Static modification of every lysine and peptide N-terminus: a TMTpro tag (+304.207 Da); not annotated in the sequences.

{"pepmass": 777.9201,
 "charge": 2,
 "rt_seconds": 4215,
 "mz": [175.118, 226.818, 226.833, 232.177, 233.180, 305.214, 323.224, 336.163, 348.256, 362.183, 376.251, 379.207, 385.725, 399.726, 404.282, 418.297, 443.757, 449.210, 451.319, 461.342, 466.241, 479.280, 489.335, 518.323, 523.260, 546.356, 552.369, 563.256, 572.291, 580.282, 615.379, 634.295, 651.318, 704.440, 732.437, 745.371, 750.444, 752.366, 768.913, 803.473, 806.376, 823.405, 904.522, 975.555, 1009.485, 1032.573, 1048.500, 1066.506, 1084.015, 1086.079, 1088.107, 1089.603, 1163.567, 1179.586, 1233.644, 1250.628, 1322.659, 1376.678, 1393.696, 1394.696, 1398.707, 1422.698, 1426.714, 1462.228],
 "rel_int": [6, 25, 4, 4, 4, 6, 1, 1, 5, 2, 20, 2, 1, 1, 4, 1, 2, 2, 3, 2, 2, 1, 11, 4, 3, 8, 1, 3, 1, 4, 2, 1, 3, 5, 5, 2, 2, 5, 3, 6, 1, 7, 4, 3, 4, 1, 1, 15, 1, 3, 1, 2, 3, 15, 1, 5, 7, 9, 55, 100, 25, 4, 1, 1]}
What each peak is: y1 +R = 175.118, y3 +GF = 379.207, y4 +S = 466.241, y5 +G = 523.260, y6 +G = 580.282, y7 +A = 651.318, y8 +T = 752.366, y9 +A = 823.405, y10 +W = 1009.485, y11 +G = 1066.506, y12 +L = 1179.586, b1 +A = 376.251, b2 +L = 489.335, b3 +G = 546.356, b4 +W = 732.437, b5 +A = 803.473, b6 +T = 904.522, b7 +A = 975.555, b8 +G = 1032.573, b9 +G = 1089.603, b11 +SG = 1233.644, y3-NH3 = 362.183, y4-NH3 = 449.210, y6-NH3 = 563.256, y7-NH3 = 634.295, y9-NH3 = 806.376, y11-H2O = 1048.500, a1 = 348.256, a2 = 461.342, a4 = 704.440, parent-H2O^2 = 768.913, whole tag = 305.214
Shortlist: {"ALGWATAGGSGFR": 0.99}
Modified residues: only the fixed ones | Formula: C64[13C]7H108N18[15N]2O19 | Error: -1.2 ppm | Intensity explained: 36% | Cleavages seen: 12 of 12 | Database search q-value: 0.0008 | Observed mass: 1553.826 Da | Peptide ends: one end was not made by the enzyme | Order not fixed by the main ion series: none

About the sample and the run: Cleavage enzyme: trypsin. Measurements were performed with Orbitrap Fusion Lumos as the instrument.